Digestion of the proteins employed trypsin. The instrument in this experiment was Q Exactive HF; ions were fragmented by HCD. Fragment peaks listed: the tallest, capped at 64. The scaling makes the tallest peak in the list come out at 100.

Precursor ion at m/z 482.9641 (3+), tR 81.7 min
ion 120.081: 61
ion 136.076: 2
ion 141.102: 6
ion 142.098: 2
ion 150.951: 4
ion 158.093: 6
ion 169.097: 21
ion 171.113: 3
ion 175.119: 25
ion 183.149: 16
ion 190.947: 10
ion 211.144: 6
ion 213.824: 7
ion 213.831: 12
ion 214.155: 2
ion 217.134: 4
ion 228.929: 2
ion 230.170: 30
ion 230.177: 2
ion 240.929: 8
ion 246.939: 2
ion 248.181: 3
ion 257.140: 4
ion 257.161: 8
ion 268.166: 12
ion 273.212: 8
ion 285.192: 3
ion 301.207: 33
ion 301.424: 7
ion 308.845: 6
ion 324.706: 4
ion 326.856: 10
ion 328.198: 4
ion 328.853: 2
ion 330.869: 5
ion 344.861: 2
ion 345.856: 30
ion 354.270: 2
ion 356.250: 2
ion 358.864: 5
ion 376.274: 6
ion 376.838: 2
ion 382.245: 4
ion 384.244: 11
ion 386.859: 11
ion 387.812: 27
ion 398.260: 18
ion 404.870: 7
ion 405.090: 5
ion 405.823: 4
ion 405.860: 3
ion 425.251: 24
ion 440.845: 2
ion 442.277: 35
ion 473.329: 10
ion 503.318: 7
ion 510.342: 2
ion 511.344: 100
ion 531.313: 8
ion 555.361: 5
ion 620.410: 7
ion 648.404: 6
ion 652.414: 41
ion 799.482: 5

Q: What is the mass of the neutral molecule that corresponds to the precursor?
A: 1445.870 Da [(m/z − 1.00728) × 3].

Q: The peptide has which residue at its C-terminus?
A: Arginine, R.

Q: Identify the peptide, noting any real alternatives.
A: [TMT6plex]-APLHFPIPAVR (firm)

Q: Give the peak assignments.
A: {"y1 +R": 175.119, "y4 +PAV": 442.277, "y5 +I": 555.361, "y6 +P": 652.414, "y7 +F": 799.482, "b1 +[TMT6plex]-A": 301.207, "b2 +P": 398.260, "b3 +L": 511.344, "b4 +H": 648.404, "b4(2+)": 324.706, "y1-NH3": 158.093, "y2-NH3": 257.161, "y3-NH3": 328.198, "y4-NH3": 425.251, "a1": 273.212, "a4": 620.410, "internal-PA-CO": 141.102, "internal-PA": 169.097, "internal-AV": 171.113, "internal-PL-CO": 183.149, "internal-PL": 211.144, "internal-PAV": 268.166, "Imm-F": 120.081, "tag ion": 230.170}

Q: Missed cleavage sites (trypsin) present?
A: Zero.

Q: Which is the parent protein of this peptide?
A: Autophagy-related protein 2 homolog B (Atg2b, Q80XK6), residues 1536 to 1546.